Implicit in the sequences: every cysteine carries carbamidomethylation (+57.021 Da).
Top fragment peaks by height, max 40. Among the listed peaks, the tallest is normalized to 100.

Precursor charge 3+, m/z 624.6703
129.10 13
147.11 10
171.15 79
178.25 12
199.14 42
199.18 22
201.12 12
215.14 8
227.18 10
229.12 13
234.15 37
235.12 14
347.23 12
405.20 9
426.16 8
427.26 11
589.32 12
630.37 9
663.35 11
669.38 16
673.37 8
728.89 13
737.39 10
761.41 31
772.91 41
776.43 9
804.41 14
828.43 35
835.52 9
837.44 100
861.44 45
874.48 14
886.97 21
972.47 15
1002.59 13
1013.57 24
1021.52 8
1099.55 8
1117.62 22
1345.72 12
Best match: VVEAQDIDKIAEDVISK 0.99
PTMs: none
Molecular formula: C81H138N20O30
Calculated mass: 1870.9888 Da
Precursor mass error: +0.2 ppm
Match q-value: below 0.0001
Protein match: TOG domain-containing protein (gcn-1, B3CJ34)
Position in protein: 375-391
Neutral mass: 1870.989 Da
Interpreted peaks:
147.11 y1
234.15 y2
347.23 y3
761.41 y7
874.48 y8
1002.59 y9
1117.62 y10
1345.72 y12
673.37 y12 2+
737.39 y13 2+
772.91 y14 2+
837.44 y15 2+
886.97 y16 2+
199.14 b2
129.10 y1-H2O
215.14 y4-NH3 2+
728.89 y13-NH3 2+
828.43 y15-H2O 2+
171.15 a2
201.12 int IS
229.12 int VE

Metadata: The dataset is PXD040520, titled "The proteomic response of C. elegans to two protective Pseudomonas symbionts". Sample source (organism): Caenorhabditis elegans. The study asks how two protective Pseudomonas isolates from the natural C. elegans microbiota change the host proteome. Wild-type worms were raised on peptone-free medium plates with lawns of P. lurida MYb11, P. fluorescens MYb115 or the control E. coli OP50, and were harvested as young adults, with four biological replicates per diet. Conditions of this sample: material: whole body; genotype: wild type; treatment: Escherichia coli OP50 (control); time: 12 h post L4 (young adult); medium: peptone-free medium plates. The protein sample was treated with trypsin for digestion. Note that the data were acquired on Orbitrap Fusion Lumos with HCD fragmentation.